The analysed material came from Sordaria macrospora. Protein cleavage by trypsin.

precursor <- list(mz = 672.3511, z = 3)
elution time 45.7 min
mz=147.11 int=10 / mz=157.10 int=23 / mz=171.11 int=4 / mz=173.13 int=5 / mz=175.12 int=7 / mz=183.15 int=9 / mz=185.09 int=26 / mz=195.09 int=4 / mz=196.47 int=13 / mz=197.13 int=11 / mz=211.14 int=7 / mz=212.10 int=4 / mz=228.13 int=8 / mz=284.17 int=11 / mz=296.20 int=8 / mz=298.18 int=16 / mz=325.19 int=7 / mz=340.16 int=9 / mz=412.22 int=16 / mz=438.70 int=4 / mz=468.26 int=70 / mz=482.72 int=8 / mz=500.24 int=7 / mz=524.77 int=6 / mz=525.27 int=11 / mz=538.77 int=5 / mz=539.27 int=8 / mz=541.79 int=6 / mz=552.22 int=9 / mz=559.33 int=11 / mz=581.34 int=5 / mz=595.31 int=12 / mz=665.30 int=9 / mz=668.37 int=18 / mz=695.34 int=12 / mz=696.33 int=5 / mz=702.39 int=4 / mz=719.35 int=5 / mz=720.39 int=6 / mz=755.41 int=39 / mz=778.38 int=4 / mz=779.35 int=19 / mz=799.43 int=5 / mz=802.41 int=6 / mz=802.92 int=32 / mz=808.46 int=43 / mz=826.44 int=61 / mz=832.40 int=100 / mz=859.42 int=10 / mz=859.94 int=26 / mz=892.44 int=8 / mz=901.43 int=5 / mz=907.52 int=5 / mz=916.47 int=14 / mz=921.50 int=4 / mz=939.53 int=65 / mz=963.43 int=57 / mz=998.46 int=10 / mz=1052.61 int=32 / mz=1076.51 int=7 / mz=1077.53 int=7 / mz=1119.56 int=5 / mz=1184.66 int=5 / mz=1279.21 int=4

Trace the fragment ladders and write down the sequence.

For precursor m/z 672.3511 and charge 3+: neutral mass 2014.031 Da.

From the C-terminus, the y series, with water plus one proton (19.018) as its origin:
y1 147.11: +128.09 = K
y2 284.17: +137.06 = H
y4 468.26: +184.09 = tentatively P + S, order unknown
y5 581.34: +113.08 = L/I
y6 668.37: +87.03 = S
y7 755.41: +87.04 = S
y8 826.44: +71.03 = A
y9 939.53: +113.09 = L/I
y10 1052.61: +113.08 = L/I
Last y ion to MH+: 962.43 = residues left unassigned

b ladder, read from the N-terminal end, beginning with a proton (1.007):
b2 185.09: +184.08 = tentatively P + S, order unknown
b3 298.18: +113.09 = L/I
b4 412.22: +114.04 = N
b(n) 695.34: +283.12 = tentatively P + W, order unknown
b(n) 832.40: +137.06 = H
b(n) 963.43: +131.03 = M
b(n) 1076.51: +113.08 = L/I

These steps get as far as <gap 184.08>LN<gap 283.12>HMLLASSL<gap 184.09>HK, leaving the gaps open. L = Leu or Ile.

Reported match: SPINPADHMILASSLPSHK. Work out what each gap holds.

- SP: calculated 184.085, observed 184.08
- PAD: calculated 283.117, observed 283.12
- PS: calculated 184.085, observed 184.09
Its calculated mass is 2014.031 Da, and the precursor gives 2014.031.

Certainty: confident, 99%
Peak labels: 832.40 b8, 468.26 y4, 939.53 y9, 826.44 y8, 963.43 b9, 755.41 y7, 1052.61 y10, 185.09 b2, 157.10 a2, 668.37 y6, 412.22 b4, 298.18 b3, 695.34 b7, 595.31 b11++, 284.17 y2, 859.42 y16++, 147.11 y1, 183.15 internal PI-CO, 665.30 internal PADHMI, 552.22 internal PADHM, 228.13 internal IN, 1076.51 b10, 325.19 internal PIN, 211.14 internal PI, 802.41 y15++, 581.34 y5, 538.77 b10++, 212.10 internal NP